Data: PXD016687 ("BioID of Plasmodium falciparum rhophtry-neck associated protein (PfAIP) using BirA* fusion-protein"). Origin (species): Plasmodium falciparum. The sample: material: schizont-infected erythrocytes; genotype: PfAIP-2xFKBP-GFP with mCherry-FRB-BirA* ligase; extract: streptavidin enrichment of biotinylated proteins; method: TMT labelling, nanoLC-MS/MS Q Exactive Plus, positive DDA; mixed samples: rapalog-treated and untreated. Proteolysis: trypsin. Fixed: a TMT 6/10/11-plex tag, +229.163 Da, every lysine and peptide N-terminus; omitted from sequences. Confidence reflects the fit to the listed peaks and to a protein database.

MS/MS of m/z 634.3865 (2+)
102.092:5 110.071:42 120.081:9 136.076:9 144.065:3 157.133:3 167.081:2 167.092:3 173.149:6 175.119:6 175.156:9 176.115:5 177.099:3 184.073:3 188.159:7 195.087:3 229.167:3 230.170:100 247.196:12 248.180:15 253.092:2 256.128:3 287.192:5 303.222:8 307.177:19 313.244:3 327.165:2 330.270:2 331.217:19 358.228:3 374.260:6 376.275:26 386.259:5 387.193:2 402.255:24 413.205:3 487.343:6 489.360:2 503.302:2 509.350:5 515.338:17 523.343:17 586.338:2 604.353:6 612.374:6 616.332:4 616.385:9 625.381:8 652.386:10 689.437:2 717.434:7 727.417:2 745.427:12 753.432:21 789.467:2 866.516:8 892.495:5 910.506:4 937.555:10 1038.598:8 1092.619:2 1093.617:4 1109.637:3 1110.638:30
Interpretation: TAITEFK
Posterior probability: 99%
Theoretical neutral mass: 1266.7589 Da | Mass error: -0.4 ppm | Intensity explained: 55% | Bond coverage: 6 of 6 | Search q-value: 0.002 | Protein: Reactive oxygen species modulator 1, putative (PF3D7_1353700, Q8IDG4) | Taxon: Plasmodium falciparum | Observed mass: 1266.758 Da | Order not shown by the fragments: none
What each peak is: immonium F 120.081, cleaved tag 230.170, a1 303.222, b1 331.217, a2 374.260, y1 376.275, b2 402.255, a3 487.343, b3 515.338, y2 523.343, b4 616.385, precursor-H2O²⁺ 625.381, y3 652.386, a5 717.434, b5-H2O 727.417, b5 745.427, y4 753.432, y5 866.516, b6 892.495, y6 937.555